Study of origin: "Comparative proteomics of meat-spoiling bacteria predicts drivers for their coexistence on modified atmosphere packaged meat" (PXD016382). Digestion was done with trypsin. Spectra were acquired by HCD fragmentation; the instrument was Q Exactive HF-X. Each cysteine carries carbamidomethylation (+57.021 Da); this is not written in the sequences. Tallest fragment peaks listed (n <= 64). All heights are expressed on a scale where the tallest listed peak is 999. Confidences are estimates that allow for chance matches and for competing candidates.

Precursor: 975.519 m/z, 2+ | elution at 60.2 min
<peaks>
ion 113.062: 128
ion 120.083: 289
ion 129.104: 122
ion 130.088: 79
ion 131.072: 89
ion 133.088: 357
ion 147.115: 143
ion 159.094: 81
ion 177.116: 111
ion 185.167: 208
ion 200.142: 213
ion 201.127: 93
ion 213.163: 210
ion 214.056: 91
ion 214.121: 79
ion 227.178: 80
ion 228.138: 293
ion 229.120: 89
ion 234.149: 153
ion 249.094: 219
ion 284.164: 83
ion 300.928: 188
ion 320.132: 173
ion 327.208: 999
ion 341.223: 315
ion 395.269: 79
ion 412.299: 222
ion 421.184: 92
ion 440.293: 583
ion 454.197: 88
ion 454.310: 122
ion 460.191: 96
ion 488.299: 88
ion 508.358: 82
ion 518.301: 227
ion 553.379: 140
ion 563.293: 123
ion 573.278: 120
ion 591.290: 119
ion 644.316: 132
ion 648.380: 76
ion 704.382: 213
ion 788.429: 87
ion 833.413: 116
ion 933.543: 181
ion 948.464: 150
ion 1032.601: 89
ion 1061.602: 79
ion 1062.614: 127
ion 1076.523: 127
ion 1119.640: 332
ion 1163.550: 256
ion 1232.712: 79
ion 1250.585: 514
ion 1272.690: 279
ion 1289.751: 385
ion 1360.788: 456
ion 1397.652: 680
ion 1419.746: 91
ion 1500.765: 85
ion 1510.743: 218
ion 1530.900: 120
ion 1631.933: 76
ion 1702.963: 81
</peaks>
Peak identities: 147.115 y1; 234.149 y2; 518.301 y5; 704.382 y6; 948.464 y8; 1076.523 y9; 1163.550 y10; 1250.585 y11; 1397.652 y12; 1510.743 y13; 213.163 b2; 327.208 b3; 440.293 b4; 553.379 b5; 129.104 y1-H2O; 130.088 y1-NH3; 573.278 y10-H2O^2+; 185.167 a2; 412.299 a4; 200.142 int NL-CO; 201.127 int LS; 214.121 int VN; 227.178 int LL; 228.138 int NL; 341.223 int NLL; 120.083 F immonium; 159.094 W immonium
Best hit: IVNLLFSSQDEWGNLSK (almost certain, 99%)
Mods: none
Chemical formula: C88H136N22O28
Monoisotopic mass: 1948.9894 Da
Bonds covered: 12 of 16
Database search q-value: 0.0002
Neutral mass: 1949.023 Da
Residues whose order the peaks leave open: I1-V2, D10-E11, G13-L15